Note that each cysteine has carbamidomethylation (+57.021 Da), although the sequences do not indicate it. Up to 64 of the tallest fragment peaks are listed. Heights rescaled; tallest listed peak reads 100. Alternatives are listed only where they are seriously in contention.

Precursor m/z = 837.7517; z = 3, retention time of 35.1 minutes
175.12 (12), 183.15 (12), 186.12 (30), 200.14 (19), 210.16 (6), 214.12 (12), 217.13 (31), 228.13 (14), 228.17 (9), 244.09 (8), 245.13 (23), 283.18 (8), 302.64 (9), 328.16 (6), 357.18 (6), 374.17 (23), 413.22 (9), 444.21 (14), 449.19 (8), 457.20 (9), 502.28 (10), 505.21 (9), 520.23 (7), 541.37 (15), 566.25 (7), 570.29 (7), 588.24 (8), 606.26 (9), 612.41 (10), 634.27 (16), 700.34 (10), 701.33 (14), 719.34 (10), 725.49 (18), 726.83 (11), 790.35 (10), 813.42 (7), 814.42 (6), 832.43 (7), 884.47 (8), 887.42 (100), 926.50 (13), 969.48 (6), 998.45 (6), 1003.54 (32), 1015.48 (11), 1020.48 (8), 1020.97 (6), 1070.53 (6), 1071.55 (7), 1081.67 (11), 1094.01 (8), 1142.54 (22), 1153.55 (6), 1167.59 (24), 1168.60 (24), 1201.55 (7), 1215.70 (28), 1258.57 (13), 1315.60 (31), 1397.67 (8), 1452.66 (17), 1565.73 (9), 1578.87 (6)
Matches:
  KVPFEMTIIHGGWQPGVNAGGCR, 0.99
Molecular formula: C111H171N33O30S2
Error: +0.9 ppm
Explained intensity: 45%
Bond coverage: 15 of 22
Neutral mass: 2510.233 Da
Order not shown by the fragments: K1-V2, E5-I8, G16-V17, G20-C22
Assigned peaks:
- y1+, 175.12
- b2-H2O+, 210.16
- b4-NH3++, 228.13
- b2+, 228.17
- int(PFE), 374.17
- y9++, 444.21
- y4+, 449.19
- int(PFEM), 505.21
- y5+, 520.23
- int(PFEMT), 606.26
- y6+, 634.27
- int(PFEMTI), 719.34
- y14++, 726.83
- y8+, 790.35
- y9+, 887.42
- y10-NH3+, 998.45
- y10+, 1015.48
- y19++, 1020.48
- y20++, 1094.01
- y21++, 1142.54
- y11+, 1201.55
- y12+, 1258.57
- y13+, 1315.60
- y14+, 1452.66
- y15+, 1565.73
Looks chimeric with: NLNAINKYPGKKPWALSFSFGR/3 at m/z 836.79, with b4+ 413.22, y6+ 700.34, y7+ 813.42, y9+ 1070.53, y10+ 1167.59

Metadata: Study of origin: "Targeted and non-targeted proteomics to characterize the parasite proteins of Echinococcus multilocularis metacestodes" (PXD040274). Organism: Echinococcus multilocularis. Sample conditions: material: metacestode vesicle tissue; method: nanoLC C18, Q Exactive, data-dependent label-free. enzyme=trypsin. Fragmentation technique: HCD.